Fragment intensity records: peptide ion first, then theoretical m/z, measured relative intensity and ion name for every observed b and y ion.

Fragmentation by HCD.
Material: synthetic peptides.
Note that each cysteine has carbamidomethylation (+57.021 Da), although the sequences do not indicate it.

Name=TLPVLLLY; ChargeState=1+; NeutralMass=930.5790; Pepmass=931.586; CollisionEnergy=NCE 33
182.081 | 8 "y1"
215.139 | 47 "b2"
295.165 | 42 "y2"
312.192 | 61 "b3"
408.249 | 5 "y3"
411.260 | 100 "b4"
521.333 | 11 "y4"
524.344 | 100 "b5"
637.428 | 39 "b6"
717.455 | 13 "y6"
$$$$

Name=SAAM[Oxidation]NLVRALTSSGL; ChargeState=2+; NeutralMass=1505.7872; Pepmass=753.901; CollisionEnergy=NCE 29
132.102 | 35 "y1"
159.076 | 31 "b2"
189.123 | 78 "y2"
230.114 | 43 "b3"
276.155 | 77 "y3"
363.187 | 44 "y4"
377.149 | 25 "b4"
430.226 | 45 "b8^2"
464.235 | 48 "y5"
465.745 | 96 "b9^2"
491.192 | 10 "b5"
522.287 | 25 "b10^2"
572.811 | 41 "b11^2"
577.319 | 9 "y6"
604.276 | 27 "b6"
616.327 | 7 "b12^2"
639.348 | 5 "y12^2"
648.356 | 5 "y7"
674.866 | 2 "y13^2"
688.354 | 3 "b14^2"
703.344 | 10 "b7"
804.457 | 65 "y8"
859.445 | 24 "b8"
903.526 | 64 "y9"
930.483 | 39 "b9"
1016.610 | 24 "y10"
1043.567 | 100 "b10"
1130.653 | 40 "y11"
1144.614 | 60 "b11"
1231.646 | 32 "b12"
1277.688 | 10 "y12"
1318.678 | 11 "b13"
1348.725 | 5 "y13"
1375.700 | 10 "b14"
$$$$

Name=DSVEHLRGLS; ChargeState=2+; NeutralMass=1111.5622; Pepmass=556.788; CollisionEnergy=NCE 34
106.050 | 28 "y1"
110.071 | 37 "imm H"
203.066 | 46 "b2"
219.134 | 5 "y2"
302.135 | 17 "b3"
341.703 | 72 "y6^2"
406.225 | 37 "y7^2"
419.214 | 22 "b7^2"
431.177 | 7 "b4"
432.257 | 43 "y4"
447.725 | 38 "b8^2"
455.759 | 45 "y8^2"
499.275 | 62 "y9^2"
504.267 | 50 "b9^2"
545.341 | 70 "y5"
568.236 | 18 "b5"
681.320 | 6 "b6"
682.399 | 100 "y6"
811.442 | 92 "y7"
837.421 | 3 "b7"
894.443 | 6 "b8"
910.510 | 15 "y8"
1007.527 | 2 "b9"
$$$$

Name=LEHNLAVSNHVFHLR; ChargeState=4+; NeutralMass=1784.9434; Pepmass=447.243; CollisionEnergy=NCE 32
175.119 | 41 "y1"
243.134 | 6 "b2"
247.622 | 9 "b4^2"
288.203 | 20 "y2"
304.164 | 5 "b5^2"
337.182 | 6 "y8^3"
370.205 | 6 "y9^3"
380.193 | 18 "b3"
404.732 | 47 "y6^2"
425.262 | 26 "y3"
461.754 | 20 "y7^2"
494.236 | 45 "b4"
505.270 | 64 "y8^2"
515.280 | 9 "y13^3"
554.804 | 67 "y9^2"
572.330 | 100 "y4"
590.323 | 30 "y10^2"
607.320 | 34 "b5"
646.865 | 4 "y11^2"
671.399 | 61 "y5"
678.357 | 23 "b6"
808.458 | 17 "y6"
922.501 | 5 "y7"
1009.533 | 11 "y8"
$$$$

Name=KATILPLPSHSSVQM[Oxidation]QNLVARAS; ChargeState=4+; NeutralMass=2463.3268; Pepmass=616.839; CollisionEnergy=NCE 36
106.050 | 13 "y1"
177.087 | 4 "y2"
200.139 | 14 "b2"
264.181 | 1 "b5^2"
301.187 | 4 "b3"
312.708 | 13 "b6^2"
333.188 | 9 "y3"
369.250 | 3 "b7^2"
404.225 | 71 "y4"
414.271 | 16 "b4"
429.743 | 2 "y8^2"
487.280 | 2 "b14^3"
503.294 | 100 "y5"
527.355 | 58 "b5"
529.821 | 4 "b10^2"
536.292 | 4 "b15^3"
567.290 | 3 "y10^2"
573.338 | 7 "b11^2"
616.378 | 43 "y6"
616.854 | 28 "b12^2"
616.993 | 10 "b17^3"
624.408 | 6 "b6"
666.388 | 14 "b13^2"
684.362 | 1 "y19^3"
730.421 | 51 "y7"
737.492 | 12 "b7"
779.418 | 2 "y22^3"
803.935 | 6 "b15^2"
858.479 | 8 "y8"
864.428 | 3 "y16^2"
867.964 | 2 "b16^2"
924.985 | 2 "b17^2"
$$$$

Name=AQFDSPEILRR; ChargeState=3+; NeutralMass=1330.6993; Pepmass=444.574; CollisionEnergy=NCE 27
175.119 | 2 "y1"
200.103 | 14 "b2"
279.198 | 1 "y4^2"
392.245 | 5 "y6^2"
435.761 | 37 "y7^2"
493.275 | 20 "y8^2"
566.809 | 100 "y9^2"
630.838 | 3 "y10^2"
$$$$

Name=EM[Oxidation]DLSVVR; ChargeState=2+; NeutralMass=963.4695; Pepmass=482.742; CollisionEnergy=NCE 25
175.119 | 15 "y1"
274.187 | 26 "y2"
277.085 | 6 "b2"
373.256 | 26 "y3"
392.112 | 2 "b3"
418.221 | 6 "y7^2"
460.288 | 100 "y4"
573.372 | 18 "y5"
688.399 | 58 "y6"
835.434 | 1 "y7"
$$$$

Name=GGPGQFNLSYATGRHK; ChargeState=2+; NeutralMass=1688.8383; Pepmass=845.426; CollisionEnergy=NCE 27
397.183 | 14 "b5"
497.294 | 29 "y4"
544.251 | 14 "b6"
598.342 | 29 "y5"
669.379 | 43 "y6"
771.378 | 14 "b8"
772.374 | 43 "b15^2"
788.405 | 100 "y14^2"
832.442 | 29 "y7"
919.474 | 86 "y8"
1032.558 | 29 "y9"
1146.601 | 57 "y10"
1293.670 | 71 "y11"
$$$$

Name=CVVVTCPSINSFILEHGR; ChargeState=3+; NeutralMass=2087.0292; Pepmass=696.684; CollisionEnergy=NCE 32
175.119 | 17 "y1"
232.140 | 15 "y2"
260.106 | 100 "b2"
359.175 | 57 "b3"
369.199 | 27 "y3"
458.243 | 5 "b4"
498.242 | 20 "y4"
536.780 | 3 "y9^2"
593.322 | 9 "y10^2"
611.326 | 39 "y5"
636.838 | 5 "y11^2"
685.365 | 76 "y12^2"
719.321 | 4 "b6"
724.410 | 28 "y6"
765.380 | 23 "y13^2"
815.904 | 9 "y14^2"
871.478 | 23 "y7"
914.972 | 5 "y16^2"
958.510 | 23 "y8"
1072.553 | 60 "y9"
1185.637 | 12 "y10"
1272.670 | 12 "y11"
1369.722 | 70 "y12"
$$$$

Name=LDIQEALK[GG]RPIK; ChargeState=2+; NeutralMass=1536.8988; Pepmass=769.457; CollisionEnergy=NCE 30
147.113 | 16 "y1"
229.118 | 19 "b2"
357.250 | 17 "y3"
513.351 | 24 "y4"
598.859 | 29 "y9^2"
599.304 | 10 "b5"
655.401 | 100 "y10^2"
670.341 | 13 "b6"
696.404 | 12 "b11^2"
712.915 | 40 "y11^2"
755.489 | 31 "y5"
868.573 | 28 "y6"
939.610 | 49 "y7"
1068.652 | 51 "y8"
1181.664 | 16 "b9"
1196.711 | 31 "y9"
$$$$

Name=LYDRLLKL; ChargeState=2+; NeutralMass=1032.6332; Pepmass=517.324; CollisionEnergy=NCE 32
132.102 | 22 "y1"
260.197 | 34 "y2"
277.155 | 6 "b2"
321.737 | 4 "y5^2"
451.777 | 9 "b7^2"
460.782 | 40 "y7^2"
548.283 | 14 "b4"
642.466 | 10 "y5"
661.367 | 23 "b5"
757.493 | 46 "y6"
774.451 | 100 "b6"
902.546 | 25 "b7"
920.556 | 64 "y7"
$$$$